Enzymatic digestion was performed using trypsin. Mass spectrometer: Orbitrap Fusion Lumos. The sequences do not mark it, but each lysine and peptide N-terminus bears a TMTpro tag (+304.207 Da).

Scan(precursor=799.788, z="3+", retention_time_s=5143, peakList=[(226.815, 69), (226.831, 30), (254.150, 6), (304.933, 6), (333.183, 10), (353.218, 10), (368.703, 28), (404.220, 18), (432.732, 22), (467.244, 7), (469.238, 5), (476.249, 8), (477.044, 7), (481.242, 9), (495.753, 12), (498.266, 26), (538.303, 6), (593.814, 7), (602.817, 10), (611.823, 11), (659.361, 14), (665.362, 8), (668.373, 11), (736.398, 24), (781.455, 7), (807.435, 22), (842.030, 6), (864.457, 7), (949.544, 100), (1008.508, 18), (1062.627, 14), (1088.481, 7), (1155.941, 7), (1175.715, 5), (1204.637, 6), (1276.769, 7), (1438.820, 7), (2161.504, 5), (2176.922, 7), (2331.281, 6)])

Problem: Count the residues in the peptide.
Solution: The peptide is 21 residues long.

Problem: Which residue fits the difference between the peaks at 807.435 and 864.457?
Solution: That is a gap of 57.022, so it matches glycine (G) (residue mass 57.021).

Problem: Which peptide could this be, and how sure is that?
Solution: NM[+15.9949]VAAGSGITLLPALAVPPER
Match confidence: 99%
Close rivals: n/a

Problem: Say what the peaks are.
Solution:
- internal PALA, 353.218
- y4-NH3, 481.242
- y4, 498.266
- a2, 538.303
- b3, 665.362
- y6, 668.373
- b4, 736.398
- y7, 781.455
- b5, 807.435
- b6, 864.457
- y9, 949.544
- b8, 1008.508
- y10, 1062.627
- y11, 1175.715
- b10-H2O, 1204.637
- y12, 1276.769

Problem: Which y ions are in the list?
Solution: y4, y6, y7, y9, y10, y11 and y12.

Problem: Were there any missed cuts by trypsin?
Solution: No missed cleavages.